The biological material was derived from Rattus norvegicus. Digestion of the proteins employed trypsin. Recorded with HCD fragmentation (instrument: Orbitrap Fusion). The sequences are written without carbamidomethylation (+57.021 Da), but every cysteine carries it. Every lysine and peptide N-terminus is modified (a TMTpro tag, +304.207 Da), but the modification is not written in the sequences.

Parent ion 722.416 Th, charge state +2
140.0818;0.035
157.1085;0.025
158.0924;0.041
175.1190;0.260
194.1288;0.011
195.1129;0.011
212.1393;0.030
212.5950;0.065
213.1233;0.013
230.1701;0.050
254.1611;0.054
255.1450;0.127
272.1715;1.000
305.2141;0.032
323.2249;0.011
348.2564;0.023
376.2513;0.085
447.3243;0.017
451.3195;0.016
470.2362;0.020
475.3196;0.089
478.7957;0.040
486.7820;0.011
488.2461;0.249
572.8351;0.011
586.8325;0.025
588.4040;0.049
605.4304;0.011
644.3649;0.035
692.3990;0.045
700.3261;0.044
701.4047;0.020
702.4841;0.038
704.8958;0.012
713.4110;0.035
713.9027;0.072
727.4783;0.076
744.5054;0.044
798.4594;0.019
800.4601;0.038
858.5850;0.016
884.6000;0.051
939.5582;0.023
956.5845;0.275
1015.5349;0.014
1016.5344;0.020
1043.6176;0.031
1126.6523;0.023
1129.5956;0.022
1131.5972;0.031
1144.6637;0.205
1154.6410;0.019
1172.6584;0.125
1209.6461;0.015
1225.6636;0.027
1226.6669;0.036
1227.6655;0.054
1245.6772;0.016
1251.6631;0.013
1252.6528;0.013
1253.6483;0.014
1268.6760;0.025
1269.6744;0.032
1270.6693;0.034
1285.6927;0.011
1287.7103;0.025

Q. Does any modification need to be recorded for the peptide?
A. No modifications to list.

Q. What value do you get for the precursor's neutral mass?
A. The calculation (m/z − 1.00728) × 2 returns 1442.817 Da.

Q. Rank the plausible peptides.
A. AVLRPDSEPR (prob. 99%)

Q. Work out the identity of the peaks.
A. 157.1085 (y1-H2O), 158.0924 (y1-NH3), 175.1190 (y1), 254.1611 (y2-H2O), 255.1450 (y2-NH3), 272.1715 (y2), 305.2141 (tag ion), 348.2564 (a1), 376.2513 (b1), 447.3243 (a2), 470.2362 (y4-H2O), 475.3196 (b2), 478.7957 (b6++), 488.2461 (y4), 586.8325 (b8++), 588.4040 (b3), 700.3261 (y6), 713.4110 (precursor-H2O++), 713.9027 (precursor-NH3++), 727.4783 (b4-NH3), 744.5054 (b4), 939.5582 (b6-NH3), 956.5845 (b6), 1043.6176 (b7), 1144.6637 (a8), 1154.6410 (b8-H2O), 1172.6584 (b8)

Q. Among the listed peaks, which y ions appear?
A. y1, y2, y4 and y6.

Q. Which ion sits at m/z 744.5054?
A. The ion b4 accounts for m/z 744.5054: the first 4 residues (AVLR), charge 1+.

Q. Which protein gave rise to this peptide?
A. Cholecystokinin (Cck, P01355), residues 46 to 55.

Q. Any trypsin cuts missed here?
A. Zero.